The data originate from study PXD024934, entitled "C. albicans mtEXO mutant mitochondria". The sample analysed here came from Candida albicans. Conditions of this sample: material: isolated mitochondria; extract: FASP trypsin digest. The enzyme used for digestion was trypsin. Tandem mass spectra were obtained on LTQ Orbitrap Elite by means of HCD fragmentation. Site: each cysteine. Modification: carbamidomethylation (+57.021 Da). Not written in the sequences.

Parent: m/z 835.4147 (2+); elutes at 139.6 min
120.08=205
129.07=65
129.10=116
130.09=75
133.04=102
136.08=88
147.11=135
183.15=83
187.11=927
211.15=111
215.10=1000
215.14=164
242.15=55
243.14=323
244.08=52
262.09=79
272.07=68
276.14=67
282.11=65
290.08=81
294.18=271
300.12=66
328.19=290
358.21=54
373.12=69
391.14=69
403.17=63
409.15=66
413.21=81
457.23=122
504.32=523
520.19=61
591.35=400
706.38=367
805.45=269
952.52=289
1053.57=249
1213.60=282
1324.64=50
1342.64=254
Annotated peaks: {"120.08": "immonium F", "129.10": "y1-H2O", "130.09": "y1-NH3", "133.04": "immonium C(cam)", "147.11": "y1", "183.15": "internal PL-CO", "187.11": "a2", "211.15": "internal PL", "215.10": "b2", "243.14": "internal IE", "244.08": "internal CT-H2O", "262.09": "internal CT", "272.07": "internal EC-H2O", "282.11": "internal DSP-H2O", "290.08": "internal EC", "294.18": "y2", "300.12": "internal DSP", "328.19": "b3", "358.21": "internal PLF", "391.14": "internal CTF-H2O", "403.17": "internal IEC", "409.15": "internal CTF", "413.21": "internal DSPL", "457.23": "b4", "504.32": "y4", "591.35": "y5", "706.38": "y6", "805.45": "y7", "952.52": "y8", "1053.57": "y9", "1213.60": "y10", "1324.64": "y11-H2O", "1342.64": "y11"}
Likeliest peptide: DVIECTFVDSPLFK
Match confidence: 99%
Precursor error: +4.8 ppm; Matched intensity: 93%; Bonds covered: 11 of 13; From protein: Malate dehydrogenase (MDH1-1, Q5AMP4); Position in protein: 262-275; Stretches of unproven order: D1-V2, P11-L12